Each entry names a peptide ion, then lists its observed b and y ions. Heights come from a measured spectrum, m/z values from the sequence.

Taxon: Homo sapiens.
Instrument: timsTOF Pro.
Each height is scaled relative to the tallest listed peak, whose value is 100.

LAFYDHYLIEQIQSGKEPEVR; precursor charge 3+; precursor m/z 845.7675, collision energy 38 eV
```text
274.187;40 "y2"
500.283;100 "y4"
571.812;62 "y10^2"
610.287;58 "b5"
629.325;24 "y5"
633.314;11 "b10^2"
697.343;46 "b11^2"
747.346;38 "b6"
756.904;57 "y13^2"
757.420;49 "y6"
813.446;63 "y14^2"
814.442;89 "y7"
894.978;53 "y15^2"
901.474;56 "y8"
910.409;45 "b7"
963.508;41 "y16^2"
1021.021;64 "y17^2"
1023.493;14 "b8"
1029.532;31 "y9"
1067.036;55 "b18^2"
1102.553;56 "y18^2"
1136.578;68 "b9"
1142.616;69 "y10"
1176.087;67 "y19^2"
1265.620;69 "b10"
```

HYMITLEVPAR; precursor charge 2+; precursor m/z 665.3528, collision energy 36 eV
```text
301.130;79 "b2"
343.209;68 "y3"
432.170;100 "b3"
442.277;53 "y4"
545.254;84 "b4"
571.320;38 "y5"
684.404;66 "y6"
759.386;28 "b6"
785.452;75 "y7"
888.428;24 "b7"
898.536;67 "y8"
1029.576;89 "y9"
1192.639;14 "y10"
```

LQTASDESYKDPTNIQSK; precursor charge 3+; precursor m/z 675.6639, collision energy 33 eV
```text
242.150;18 "b2"
343.198;18 "b3"
362.203;28 "y3"
414.235;14 "b4"
475.287;14 "y4"
515.780;39 "y9^2"
589.330;33 "y5"
640.828;14 "y11^2"
690.378;22 "y6"
705.349;14 "y12^2"
718.831;18 "b13^2"
745.336;15 "b7"
762.862;15 "y13^2"
775.852;5 "b14^2"
787.431;21 "y7"
806.378;15 "y14^2"
841.897;14 "y15^2"
892.421;100 "y16^2"
902.458;23 "y8"
939.939;16 "b17^2"
956.450;15 "y17^2"
995.432;10 "b9"
1030.553;11 "y9"
1193.616;6 "y10"
1280.648;12 "y11"
1409.691;12 "y12"
```

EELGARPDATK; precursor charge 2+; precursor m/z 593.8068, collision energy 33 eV
```text
319.198;54 "y3"
429.198;55 "b4"
531.277;53 "y5"
656.336;88 "b6"
687.378;56 "y6"
815.437;79 "y8"
868.416;100 "b8"
928.521;60 "y9"
1040.501;56 "b10"
1057.564;27 "y10"
```

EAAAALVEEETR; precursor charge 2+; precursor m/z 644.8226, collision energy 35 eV
```text
272.124;39 "b3"
343.161;38 "b4"
405.209;28 "y3"
414.198;18 "b5"
534.252;28 "y4"
663.294;72 "y5"
762.363;100 "y6"
875.447;78 "y7"
946.484;69 "y8"
1013.479;23 "b10"
1017.521;39 "y9"
1088.558;41 "y10"
```

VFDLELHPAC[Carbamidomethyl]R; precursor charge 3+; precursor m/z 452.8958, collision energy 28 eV
```text
335.150;10 "y2"
362.171;25 "b3"
377.195;16 "y6^2"
406.187;22 "y3"
441.716;30 "y7^2"
498.258;25 "y8^2"
503.239;100 "y4"
555.772;15 "y9^2"
629.306;26 "y10^2"
640.298;54 "y5"
753.382;36 "y6"
882.425;17 "y7"
995.509;13 "y8"
1110.536;25 "y9"
```

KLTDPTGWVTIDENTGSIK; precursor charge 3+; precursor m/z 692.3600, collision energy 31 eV
```text
404.250;15 "y4"
550.293;52 "b10^2"
619.341;40 "y6"
656.361;39 "b6"
713.383;56 "b7"
728.870;59 "b13^2"
748.384;50 "y7"
863.411;54 "y8"
899.462;41 "b8"
908.442;53 "b17^2"
976.495;51 "y9"
998.531;40 "b9"
1077.542;100 "y10"
1099.578;31 "b10"
```

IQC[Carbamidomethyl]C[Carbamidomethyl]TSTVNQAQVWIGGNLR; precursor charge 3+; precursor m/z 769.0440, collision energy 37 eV
```text
402.181;54 "b3"
402.246;19 "y3"
408.230;48 "y7^2"
516.289;53 "y5"
557.312;30 "y10^2"
562.211;32 "b4"
629.373;42 "y6"
663.259;13 "b5"
750.291;9 "b6"
815.452;100 "y7"
851.339;18 "b7"
914.521;32 "y8"
950.407;22 "b8"
1032.491;58 "y18^2"
1042.579;58 "y9"
1064.450;27 "b9"
1113.616;26 "y10"
1241.675;36 "y11"
1263.546;20 "b11"
1355.718;9 "y12"
```